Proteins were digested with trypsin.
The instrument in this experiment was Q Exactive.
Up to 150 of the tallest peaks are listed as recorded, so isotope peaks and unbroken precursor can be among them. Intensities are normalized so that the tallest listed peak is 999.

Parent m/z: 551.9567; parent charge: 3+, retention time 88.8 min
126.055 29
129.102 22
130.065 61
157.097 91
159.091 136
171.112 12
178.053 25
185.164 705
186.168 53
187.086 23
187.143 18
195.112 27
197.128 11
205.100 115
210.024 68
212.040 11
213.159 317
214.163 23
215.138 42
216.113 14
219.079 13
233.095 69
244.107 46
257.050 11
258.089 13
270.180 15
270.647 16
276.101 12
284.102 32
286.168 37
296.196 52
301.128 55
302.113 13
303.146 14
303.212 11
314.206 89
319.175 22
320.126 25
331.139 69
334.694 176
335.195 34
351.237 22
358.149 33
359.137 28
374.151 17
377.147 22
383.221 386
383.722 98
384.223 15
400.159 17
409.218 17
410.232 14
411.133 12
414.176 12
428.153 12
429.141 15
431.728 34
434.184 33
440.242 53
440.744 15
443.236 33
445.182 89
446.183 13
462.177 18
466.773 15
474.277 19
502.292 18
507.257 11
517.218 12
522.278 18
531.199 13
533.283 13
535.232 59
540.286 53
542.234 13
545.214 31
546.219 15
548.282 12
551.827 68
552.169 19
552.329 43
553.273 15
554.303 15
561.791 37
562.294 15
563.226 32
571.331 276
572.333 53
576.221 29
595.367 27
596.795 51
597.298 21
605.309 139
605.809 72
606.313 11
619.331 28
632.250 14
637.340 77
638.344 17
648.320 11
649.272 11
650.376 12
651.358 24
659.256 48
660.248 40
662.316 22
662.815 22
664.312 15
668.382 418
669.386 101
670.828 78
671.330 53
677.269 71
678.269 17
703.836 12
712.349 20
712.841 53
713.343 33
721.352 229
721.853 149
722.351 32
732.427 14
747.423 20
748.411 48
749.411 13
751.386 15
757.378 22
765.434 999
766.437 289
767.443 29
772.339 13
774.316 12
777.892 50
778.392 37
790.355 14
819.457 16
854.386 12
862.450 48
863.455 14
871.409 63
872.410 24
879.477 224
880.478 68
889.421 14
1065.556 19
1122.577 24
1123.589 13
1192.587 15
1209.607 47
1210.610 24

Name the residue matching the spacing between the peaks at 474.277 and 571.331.
The gap comes to 97.054. The residue that fits is proline (P), residue mass 97.053.

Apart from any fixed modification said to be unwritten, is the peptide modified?
None to report.

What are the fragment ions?
303.212 = y2+ +RK, 474.277 = y4+ +GN, 571.331 = y5+ +P, 286.168 = y5++, 668.382 = y6+ +P, 334.694 = y6++, 765.434 = y7+ +P, 383.221 = y7++, 879.477 = y8+ +N, 440.242 = y8++, 1065.556 = y9+ +W, 533.283 = y9++, 1122.577 = y10+ +G, 561.791 = y10++, 1209.607 = y11+ +S, 605.309 = y11++, 670.828 = y12++ +M, 721.352 = y13++ +T, 777.892 = y14++ +L, 213.159 = b2+ +VL, 314.206 = b3+ +T, 889.421 = b8+, 129.102 = y1-H2O+, 554.303 = y5-NH3+, 651.358 = y6-NH3+, 748.411 = y7-NH3+, 862.450 = y8-NH3+, 431.728 = y8-NH3++, 1192.587 = y11-NH3+, 596.795 = y11-NH3++, 662.316 = y12-NH3++, 712.349 = y13-H2O++, 712.841 = y13-NH3++, 296.196 = b3-H2O+, 871.409 = b8-H2O+, 185.164 = a2+, 187.143 = internal LT-CO, 195.112 = internal PP, 197.128 = internal LT-H2O, 205.100 = internal TM-CO, 215.138 = internal LT, 216.113 = internal GW-CO, 219.079 = internal MS, 233.095 = internal TM, 244.107 = internal GW, 258.089 = internal MSG-H2O, 276.101 = internal MSG, 301.128 = internal WN, 320.126 = internal TMS, 331.139 = internal SGW, 358.149 = internal GWN, 377.147 = internal TMSG, 445.182 = internal SGWN, 462.177 = internal MSGW, 522.278 = internal PPGNR, 619.331 = internal PPPGNR, 159.091 = imm. W, 186.168 = a2+ 13C, 214.163 = b2+ 13C, 335.195 = y6++ 13C, 383.722 = y7++ 13C, 384.223 = y7++ 13C2, 440.744 = y8++ 13C, 446.183 = internal SGWN 13C, 562.294 = y10++ 13C, 572.333 = y5+ 13C, 597.298 = y11-NH3++ 13C, 605.809 = y11++ 13C, 606.313 = y11++ 13C2, 662.815 = y12-NH3++ 13C, 669.386 = y6+ 13C, 671.330 = y12++ 13C, 713.343 = y13-NH3++ 13C, 721.853 = y13++ 13C, 722.351 = y13++ 13C2, 749.411 = y7-NH3+ 13C, 766.437 = y7+ 13C, 767.443 = y7+ 13C2, 778.392 = y14++ 13C, 863.455 = y8-NH3+ 13C, 872.410 = b8-H2O+ 13C, 880.478 = y8+ 13C, 1123.589 = y10+ 13C, 1210.610 = y11+ 13C

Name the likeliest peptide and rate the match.
VLTMSGWNPPPGNRK
Confidence in the match: firm